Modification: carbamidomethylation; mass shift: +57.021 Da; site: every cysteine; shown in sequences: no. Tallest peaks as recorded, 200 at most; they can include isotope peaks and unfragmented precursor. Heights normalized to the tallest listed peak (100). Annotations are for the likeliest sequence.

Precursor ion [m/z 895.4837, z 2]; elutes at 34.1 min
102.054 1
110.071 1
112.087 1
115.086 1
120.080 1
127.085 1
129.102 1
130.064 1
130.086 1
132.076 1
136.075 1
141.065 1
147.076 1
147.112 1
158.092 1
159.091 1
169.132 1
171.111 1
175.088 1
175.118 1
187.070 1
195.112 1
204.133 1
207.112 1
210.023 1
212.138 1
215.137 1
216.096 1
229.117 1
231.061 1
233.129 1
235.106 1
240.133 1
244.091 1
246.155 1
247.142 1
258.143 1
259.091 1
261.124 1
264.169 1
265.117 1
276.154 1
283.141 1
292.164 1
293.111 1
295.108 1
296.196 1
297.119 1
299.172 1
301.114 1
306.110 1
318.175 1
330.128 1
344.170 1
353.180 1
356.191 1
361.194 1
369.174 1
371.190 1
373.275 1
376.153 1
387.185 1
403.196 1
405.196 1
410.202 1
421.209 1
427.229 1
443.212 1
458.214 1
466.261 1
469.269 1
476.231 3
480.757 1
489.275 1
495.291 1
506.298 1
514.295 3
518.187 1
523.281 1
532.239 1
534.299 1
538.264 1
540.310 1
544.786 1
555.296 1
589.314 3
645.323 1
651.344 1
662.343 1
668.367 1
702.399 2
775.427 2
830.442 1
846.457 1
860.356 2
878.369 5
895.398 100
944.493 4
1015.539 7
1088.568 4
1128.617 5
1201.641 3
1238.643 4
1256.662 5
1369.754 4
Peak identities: Imm-E (102.054), y1-H2O (129.102), y1-NH3 (130.086), Imm-Y (136.075), y1 (147.112), y2-H2O (258.143), EE internal (259.091), a2 (264.169), YE-CO internal (265.117), y2 (276.154), b2 (292.164), YE internal (293.111), LAN internal (299.172), AEE internal (330.128), EIQ-H2O internal (353.180), NQI internal (356.191), EIQ internal (371.190), y3-H2O (387.185), b3-H2O (403.196), y3 (405.196), b3 (421.209), QLAN internal (427.229), LAEE internal (443.212), y4-H2O (458.214), y4 (476.231), b8²⁺ (480.757), b4 (534.299), b9²⁺ (544.786), y5 (589.314), b5-NH3 (645.323), b5 (662.343), y6 (702.399), b6 (775.427), y7 (830.442), b7 (846.457), y8 (944.493), y9 (1015.539), b9 (1088.568), y10 (1128.617), b10 (1201.641), y11-H2O (1238.643), y11 (1256.662), y12 (1369.754)
Top hit: KYEIQLANQILAEEK
How sure: 0.99
Mods: none; Chemical formula: C80H132N20O26; Calculated monoisotopic mass: 1788.9622 Da; Error: -5.2 ppm; Explained intensity: 35%; Backbone bonds with an ion: 13 of 14; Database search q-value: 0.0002; Measured neutral mass: 1788.953 Da; Order not fixed by the main ion series: K1-Y2

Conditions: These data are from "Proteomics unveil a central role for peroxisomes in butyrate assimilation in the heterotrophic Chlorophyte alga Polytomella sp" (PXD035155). The analysed material came from Polytomella sp. SAG 198.80. Experimental condition: strain: SAG 198.80; material: cells; medium: HAP medium with acetate (1 gC/L); time: exponential growth phase. Protease used: trypsin. For these measurements the instrument was Q Exactive HF.